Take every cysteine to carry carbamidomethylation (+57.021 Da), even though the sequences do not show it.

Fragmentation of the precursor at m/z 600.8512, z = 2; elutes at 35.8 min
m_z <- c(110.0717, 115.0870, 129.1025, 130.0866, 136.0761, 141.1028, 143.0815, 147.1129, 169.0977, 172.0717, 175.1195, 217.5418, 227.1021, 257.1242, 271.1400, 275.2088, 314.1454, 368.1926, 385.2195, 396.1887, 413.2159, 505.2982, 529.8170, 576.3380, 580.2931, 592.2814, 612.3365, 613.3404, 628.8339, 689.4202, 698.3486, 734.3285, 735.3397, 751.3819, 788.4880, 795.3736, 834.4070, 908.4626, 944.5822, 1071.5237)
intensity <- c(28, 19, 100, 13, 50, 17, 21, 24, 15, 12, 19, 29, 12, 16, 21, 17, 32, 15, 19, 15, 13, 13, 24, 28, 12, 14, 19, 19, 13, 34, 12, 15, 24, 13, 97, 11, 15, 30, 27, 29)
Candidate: AANGVVLATEKK
Estimated confidence: 0.99
Also possible: none in contention
Error: +0.4 ppm | Intensity explained: 57% | Bond coverage: 9 of 11 | From protein: Proteasome subunit alpha type-2 (Psma2, P49722) | Observed mass: 1199.688 Da | Residues whose order the peaks leave open: T9-E10
Annotation: 147.11 y1, 275.21 y2, 505.30 y4, 576.34 y5, 689.42 y6, 788.49 y7, 944.58 y9, 529.82 y10++, 143.08 b2, 257.12 b3, 314.15 b4, 413.22 b5, 129.10 y1-H2O, 130.09 y1-NH3, 396.19 b5-NH3, 115.09 a2, 385.22 a5, 172.07 internal NG, 271.14 internal NGV

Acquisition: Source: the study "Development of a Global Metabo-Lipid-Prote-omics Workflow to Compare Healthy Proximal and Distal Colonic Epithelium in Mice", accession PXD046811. The sample under study is from Mus musculus. Recorded for this sample: genotype: wild type; health: healthy. Enzymatic digestion was performed using trypsin. Peptides were fragmented with HCD and the spectra were recorded on Q Exactive HF-X.